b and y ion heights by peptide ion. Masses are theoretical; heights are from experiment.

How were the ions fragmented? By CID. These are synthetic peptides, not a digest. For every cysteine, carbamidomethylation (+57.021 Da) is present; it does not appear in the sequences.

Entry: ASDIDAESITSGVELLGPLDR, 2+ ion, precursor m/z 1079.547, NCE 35
557.3042; I=100 (y5)
1256.6844; I=70 (y12)
1601.7905; I=53 (b16)
912.5149; I=49 (y8)
1155.6368; I=33 (y11)
670.3882; I=32 (y6)
783.4723; I=29 (y7)
1068.6047; I=28 (y10)
1456.8005; I=24 (y14)
500.2827; I=22 (y4)
1488.7064; I=18 (b15)
1246.5797; I=17 (b13)
1658.8119; I=17 (b17)
1375.6223; I=14 (b14)
1369.7686; I=12 (y13)
1011.5833; I=10 (y9)
902.4102; I=9 (b9)
1003.4578; I=8 (b10)
1585.8431; I=8 (y15)
702.2941; I=6 (b7)
789.3261; I=5 (b8)
1656.8802; I=5 (y16)
502.2144; I=3 (b5)
1771.9072; I=3 (y17)
1983.9757; I=3 (b20)
573.2515; I=2 (b6)
1044.0288; I=2 (y20++)
1147.5114; I=2 (b12)
1868.9487; I=2 (b19)
942.9993; I=1 (y18++)

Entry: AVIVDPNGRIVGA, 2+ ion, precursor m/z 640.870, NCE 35
898.4741; I=100 (y9)
383.2653; I=25 (b4)
284.1969; I=19 (b3)
449.7407; I=16 (y9++)
499.2749; I=10 (y10++)
555.8170; I=4 (y11++)
997.5425; I=3 (y10)
686.3944; I=2 (y7)

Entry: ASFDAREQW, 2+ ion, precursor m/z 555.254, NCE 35
476.2196; I=100 (y7++)
905.4112; I=84 (b8)
804.3635; I=37 (y6)
205.0972; I=31 (y1)
689.3365; I=29 (y5)
618.2994; I=19 (y4)
951.4319; I=17 (y7)
421.1718; I=15 (b4)
453.2092; I=15 (b8++)
648.3100; I=15 (b6)
777.3526; I=15 (b7)
519.7356; I=14 (y8++)
462.1983; I=6 (y3)
492.2089; I=6 (b5)
333.1557; I=5 (y2)
402.6854; I=4 (y6++)
159.0764; I=2 (b2)
306.1448; I=2 (b3)

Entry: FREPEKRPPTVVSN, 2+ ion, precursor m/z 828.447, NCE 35
659.3148; I=100 (b5)
997.5789; I=64 (y9)
713.3828; I=49 (y7)
1223.6743; I=36 (y11)
433.2194; I=26 (b3)
943.5108; I=26 (b7)
718.9041; I=15 (b12++)
762.4201; I=13 (b13++)
1352.7168; I=13 (y12)
304.1768; I=10 (b2)
787.4097; I=10 (b6)
669.3699; I=8 (b11++)
754.9126; I=5 (y13++)
869.4839; I=5 (y8)

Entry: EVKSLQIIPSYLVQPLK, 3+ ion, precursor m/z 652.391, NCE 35
522.8080; I=100 (y9++)
1044.6088; I=62 (y9)
456.2816; I=33 (b8++)
911.5560; I=31 (b8)
798.4720; I=27 (b7)
799.9794; I=20 (y14++)
735.9319; I=14 (b13++)
399.7396; I=11 (b7++)
584.3766; I=11 (y5)
485.3082; I=10 (y4)
697.4607; I=10 (y6)
357.2133; I=9 (b3)
579.3501; I=9 (y10++)
685.3879; I=7 (b6)
686.3978; I=7 (b12++)
905.0297; I=6 (b16++)
913.5612; I=6 (y16++)
629.8557; I=5 (b11++)
848.4876; I=4 (b15++)
860.5240; I=4 (y7)
864.0269; I=4 (y15++)
548.3240; I=3 (b10++)
947.5560; I=3 (y8)
243.1577; I=2 (y4++)
504.8080; I=2 (b9++)
557.3293; I=2 (b5)
635.8921; I=2 (y11++)
699.9214; I=2 (y12++)
1157.6929; I=2 (y10)
444.2453; I=1 (b4)

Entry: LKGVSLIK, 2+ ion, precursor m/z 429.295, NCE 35
616.4028; I=100 (y6)
373.2809; I=25 (y3)
242.1863; I=15 (b2)
711.4763; I=7 (b7)
460.3130; I=5 (y4)
398.2762; I=4 (b4)
744.4978; I=4 (y7)
147.1128; I=3 (y1)
559.3813; I=3 (y5)
598.3923; I=3 (b6)
243.1577; I=2 (b5++)
260.1969; I=2 (y2)

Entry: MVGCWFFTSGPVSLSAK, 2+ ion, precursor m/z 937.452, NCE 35
928.3844; I=100 (b7)
1093.5887; I=61 (y11)
758.4407; I=48 (y8)
845.4727; I=48 (y9)
946.5204; I=46 (y10)
1240.6572; I=46 (y12)
1426.7366; I=23 (y13)
781.3160; I=21 (b6)
701.4192; I=20 (y7)
871.9322; I=18 (y16++)
505.2980; I=14 (y5)
1029.4321; I=13 (b8)
822.3979; I=12 (y15++)
1173.4856; I=12 (b10)
1116.4641; I=11 (b9)
1369.6068; I=11 (b12)
634.2476; I=10 (b5)
1569.7229; I=7 (b14)
793.8872; I=6 (y14++)
1643.7887; I=6 (y15)
1656.7549; I=6 (b15)
1727.7920; I=6 (b16)
305.1819; I=5 (y3)
418.2660; I=5 (y4)
448.1683; I=5 (b4)
1456.6388; I=5 (b13)
713.8719; I=4 (y13++)
1270.5383; I=3 (b11)
423.2400; I=2 (y9++)
547.2980; I=2 (y11++)
620.8323; I=2 (y12++)
288.1376; I=1 (b3)
604.3665; I=1 (y6)
1586.7672; I=1 (y14)

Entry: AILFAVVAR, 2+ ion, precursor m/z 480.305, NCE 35
775.4825; I=100 (y7)
662.3984; I=77 (y6)
515.3300; I=48 (y5)
444.2929; I=37 (y4)
388.2449; I=36 (y7++)
516.3181; I=35 (b5)
185.1284; I=32 (b2)
298.2125; I=31 (b3)
445.2809; I=30 (b4)
345.2245; I=28 (y3)
615.3865; I=23 (b6)
714.4549; I=21 (b7)
246.1561; I=18 (y2)
785.4920; I=9 (b8)
175.1190; I=6 (y1)
331.7029; I=3 (y6++)
888.5665; I=2 (y8)

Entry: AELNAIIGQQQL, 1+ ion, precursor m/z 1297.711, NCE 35
1166.6165; I=100 (b11)
686.3832; I=32 (y6)
1038.5579; I=30 (b10)
725.4192; I=19 (b7)
910.4993; I=19 (b9)
612.3351; I=12 (b6)
799.4672; I=11 (y7)
1097.6313; I=8 (y10)
573.2991; I=6 (y5)
782.4407; I=6 (b8)
870.5043; I=6 (y8)
984.5472; I=5 (y9)
499.2511; I=4 (b5)

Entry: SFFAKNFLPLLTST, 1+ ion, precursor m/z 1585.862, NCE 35
955.5036; I=100 (b8)
1278.7245; I=77 (b11)
1379.7722; I=45 (b12)
1466.8042; I=34 (b13)
1165.6405; I=27 (b10)
842.4196; I=14 (b7)
1351.7620; I=12 (y12)
631.3661; I=11 (y6)
1133.6565; I=11 (y10)
695.3511; I=10 (b6)
744.4502; I=7 (y7)
1204.6936; I=7 (y11)
1005.5615; I=6 (y9)
1052.5564; I=5 (b9)
581.3082; I=4 (b5)
453.2133; I=2 (b4)
891.5186; I=2 (y8)